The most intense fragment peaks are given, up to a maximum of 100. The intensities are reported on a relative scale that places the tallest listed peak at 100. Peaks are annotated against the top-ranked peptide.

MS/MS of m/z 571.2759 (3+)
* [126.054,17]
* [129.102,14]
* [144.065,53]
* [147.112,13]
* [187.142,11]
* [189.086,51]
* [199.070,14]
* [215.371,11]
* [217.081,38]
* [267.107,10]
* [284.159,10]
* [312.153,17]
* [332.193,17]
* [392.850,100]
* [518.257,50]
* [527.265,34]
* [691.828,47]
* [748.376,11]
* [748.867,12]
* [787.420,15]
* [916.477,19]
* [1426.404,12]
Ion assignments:
y(1)-H2O	129.10
y(1)	147.11
a(2)	189.09
b(2)-H2O	199.07
b(2)	217.08
internal-EH	267.11
b(3)-H2O	312.15
y(3)	332.19
y(5)	518.26
y(10)++	527.27
y(13)++	691.83
y(14)++	748.38
y(8)	787.42
y(9)	916.48
Candidate sequences: {"DTLAEEHEGLVGEGQK": "99%"}
Modified residues: none
Molecular formula: C71H114N20O29
Precursor mass error: -0.1 ppm
Matched intensity: 61%
Cleavages seen: 8 of 15
Neutral mass: 1710.806 Da
Order not fixed by the main ion series: D1-T2, A4-E6, G9-V11, G12-E13, G14-Q15

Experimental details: The sample material stems from Xenopus laevis. The sample was digested using trypsin. Tandem mass spectra were obtained on Q Exactive Plus.